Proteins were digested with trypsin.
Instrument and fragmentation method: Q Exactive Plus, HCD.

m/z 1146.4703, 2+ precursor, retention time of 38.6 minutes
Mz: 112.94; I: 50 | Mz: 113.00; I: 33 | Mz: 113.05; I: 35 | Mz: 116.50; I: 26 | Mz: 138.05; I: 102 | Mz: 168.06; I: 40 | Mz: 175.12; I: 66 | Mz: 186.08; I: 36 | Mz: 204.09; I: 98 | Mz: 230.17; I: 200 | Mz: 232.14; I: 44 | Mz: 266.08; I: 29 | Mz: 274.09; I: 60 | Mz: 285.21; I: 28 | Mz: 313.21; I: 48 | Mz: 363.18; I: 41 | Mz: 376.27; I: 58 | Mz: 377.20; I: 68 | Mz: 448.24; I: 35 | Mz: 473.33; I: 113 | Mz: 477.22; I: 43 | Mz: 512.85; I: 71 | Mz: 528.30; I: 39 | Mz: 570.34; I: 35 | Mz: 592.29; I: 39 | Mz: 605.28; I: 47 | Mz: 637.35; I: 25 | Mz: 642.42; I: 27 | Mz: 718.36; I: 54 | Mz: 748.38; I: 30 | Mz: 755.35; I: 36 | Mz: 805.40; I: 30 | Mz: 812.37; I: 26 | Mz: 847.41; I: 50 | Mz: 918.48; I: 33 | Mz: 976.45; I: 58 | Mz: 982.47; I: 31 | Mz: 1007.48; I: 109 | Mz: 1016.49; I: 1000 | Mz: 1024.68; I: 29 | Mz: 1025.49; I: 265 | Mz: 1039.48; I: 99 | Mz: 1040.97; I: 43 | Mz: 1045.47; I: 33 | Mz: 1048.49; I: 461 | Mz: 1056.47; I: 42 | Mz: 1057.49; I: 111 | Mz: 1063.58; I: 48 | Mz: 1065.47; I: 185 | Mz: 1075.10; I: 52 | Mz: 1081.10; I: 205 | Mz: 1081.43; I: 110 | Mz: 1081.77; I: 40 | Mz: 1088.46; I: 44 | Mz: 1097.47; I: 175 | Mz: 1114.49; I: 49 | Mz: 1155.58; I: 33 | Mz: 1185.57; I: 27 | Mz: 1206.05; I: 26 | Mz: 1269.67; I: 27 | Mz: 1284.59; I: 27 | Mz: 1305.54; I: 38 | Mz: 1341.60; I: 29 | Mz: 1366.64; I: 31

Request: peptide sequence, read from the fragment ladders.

The precursor, m/z 1146.4703 with charge state 2+, has neutral mass 2290.926 Da.

The y ladder begins at 19.018 (water plus a proton) and is read from the C-terminus:
y1 175.12: +156.10 = R
y2 232.14: +57.02 = G
y3 363.18: +131.04 = M
y4 477.22: +114.04 = N
y5 605.28: +128.06 = Q
y6 718.36: +113.08 = L/I
y7 847.41: +129.05 = E
y8 976.45: +129.04 = E
Step from the last y ion to MH+: 1315.48 = residues left unassigned

Reading the b ions from the N-terminus, with a proton (1.007) as the start:
b1 377.20: +376.19 = M(+15.99) with the terminal +229.16
b2 448.24: +71.04 = A
b4 592.29: +144.05 = perhaps G + S (order unknown)
b5 755.35: +163.06 = Y
b6 812.37: +57.02 = G
b8 982.47: +170.10 = perhaps A + V, or G + L/I (order unknown)

Across the two ladders, b 982.47 to the complement of y 976.45: 334.02 = residues left unassigned

Sequence with mass gaps: (+229.16)-M(+15.99)A<gap 144.05>YG<gap 170.10><gap 334.02>EELQNMGR. Read L as L or I.

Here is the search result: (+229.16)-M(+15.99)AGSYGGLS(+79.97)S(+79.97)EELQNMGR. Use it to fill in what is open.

GS accounts for the 144.05 gap (calc. 144.053).
GL accounts for the 170.10 gap (calc. 170.106).
S(+79.97)S(+79.97) accounts for the 334.02 gap (calc. 333.997).
Total: 2290.920 Da calculated, 2290.926 Da from the precursor.

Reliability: confident, 99%
Peak annotations:
175.12  y1
230.17  whole tag
232.14  y2
363.18  y3
377.20  b1
448.24  b2
477.22  y4
528.30  b4-CH4SO
592.29  b4
605.28  y5
718.36  y6
748.38  b6-CH4SO
755.35  b5
805.40  b7-CH4SO
812.37  b6
847.41  y7
918.48  b8-CH4SO
976.45  y8
982.47  b8
1045.47  y9-H3PO4
1097.47  prec-H3PO4++